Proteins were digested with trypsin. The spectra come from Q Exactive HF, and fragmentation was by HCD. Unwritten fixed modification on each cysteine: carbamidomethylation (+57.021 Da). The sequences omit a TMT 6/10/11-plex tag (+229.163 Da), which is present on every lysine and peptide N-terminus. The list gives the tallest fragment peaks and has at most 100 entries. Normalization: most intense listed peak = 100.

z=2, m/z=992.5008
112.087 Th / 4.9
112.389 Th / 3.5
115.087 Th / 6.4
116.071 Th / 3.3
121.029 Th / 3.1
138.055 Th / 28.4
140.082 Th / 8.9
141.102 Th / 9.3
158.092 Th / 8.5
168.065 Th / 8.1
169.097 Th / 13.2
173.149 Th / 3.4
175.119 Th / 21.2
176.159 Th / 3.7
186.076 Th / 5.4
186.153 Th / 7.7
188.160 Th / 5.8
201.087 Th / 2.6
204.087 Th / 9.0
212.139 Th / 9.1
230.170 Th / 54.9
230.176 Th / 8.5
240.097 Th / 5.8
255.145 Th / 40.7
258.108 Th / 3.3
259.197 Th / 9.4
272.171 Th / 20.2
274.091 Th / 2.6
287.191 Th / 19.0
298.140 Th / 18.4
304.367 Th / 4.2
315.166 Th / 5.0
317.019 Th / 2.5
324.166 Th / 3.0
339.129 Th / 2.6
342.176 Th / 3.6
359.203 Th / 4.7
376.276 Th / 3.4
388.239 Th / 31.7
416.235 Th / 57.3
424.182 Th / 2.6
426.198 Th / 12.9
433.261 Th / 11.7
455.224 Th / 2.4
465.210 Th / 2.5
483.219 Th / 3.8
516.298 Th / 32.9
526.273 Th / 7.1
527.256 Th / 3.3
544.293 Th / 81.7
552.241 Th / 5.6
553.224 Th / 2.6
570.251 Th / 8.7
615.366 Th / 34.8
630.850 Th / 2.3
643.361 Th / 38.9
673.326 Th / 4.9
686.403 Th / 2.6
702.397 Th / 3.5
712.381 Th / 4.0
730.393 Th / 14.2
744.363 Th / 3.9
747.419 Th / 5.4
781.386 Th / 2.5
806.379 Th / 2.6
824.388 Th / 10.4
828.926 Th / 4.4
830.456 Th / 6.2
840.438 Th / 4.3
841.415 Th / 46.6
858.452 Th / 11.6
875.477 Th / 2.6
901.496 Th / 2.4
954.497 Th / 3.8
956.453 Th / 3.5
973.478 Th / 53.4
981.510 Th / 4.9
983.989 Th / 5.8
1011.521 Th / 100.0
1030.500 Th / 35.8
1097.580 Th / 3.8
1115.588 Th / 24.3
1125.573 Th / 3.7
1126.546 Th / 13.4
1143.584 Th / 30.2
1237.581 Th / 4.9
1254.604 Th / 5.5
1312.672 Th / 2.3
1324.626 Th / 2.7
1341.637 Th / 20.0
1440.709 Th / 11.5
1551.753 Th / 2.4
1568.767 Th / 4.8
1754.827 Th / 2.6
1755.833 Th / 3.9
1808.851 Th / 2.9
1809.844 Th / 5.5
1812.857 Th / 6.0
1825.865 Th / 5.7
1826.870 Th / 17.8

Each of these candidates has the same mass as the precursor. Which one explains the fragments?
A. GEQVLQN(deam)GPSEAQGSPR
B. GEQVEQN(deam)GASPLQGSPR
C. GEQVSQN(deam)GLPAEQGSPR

Answer: C (GEQVSQN(deam)GLPAEQGSPR). Matches among the b and y ions: 11 for A, 10 for B and 22 for C.

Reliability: 99%
Peak annotations:
y1 175.119
y2 272.171
y3 359.203
y6 673.326
y7 744.363
y8 841.415
y9 954.497
y10 1011.521
y11 1126.546
y12 1254.604
y13 1341.637
b1 287.191
b2 416.235
b3 544.293
b4 643.361
b5 730.393
b6 858.452
b7 973.478
b8 1030.500
b9 1143.584
b12 1440.709
b13 1568.767
y1-NH3 158.092
y2-NH3 255.145
y3-NH3 342.176
y8-NH3 824.388
y12-NH3 1237.581
b5-H2O 712.381
b6-H2O 840.438
b7-NH3 956.453
b9-H2O 1125.573
b13-NH3 1551.753
a1 259.197
a2 388.239
a3 516.298
a4 615.366
a5 702.397
a6 830.456
a9 1115.588
precursor-NH3^2+ 983.989
internal PA-CO 141.102
internal PA 169.097
internal AE 201.087
internal EQ-H2O 240.097
internal EQ 258.108
internal PAE 298.140
internal QVS 315.166
internal PAEQ 426.198
internal PAEQG 483.219
internal PAEQGS 570.251
imm R-NH3 112.087
intact tag 230.170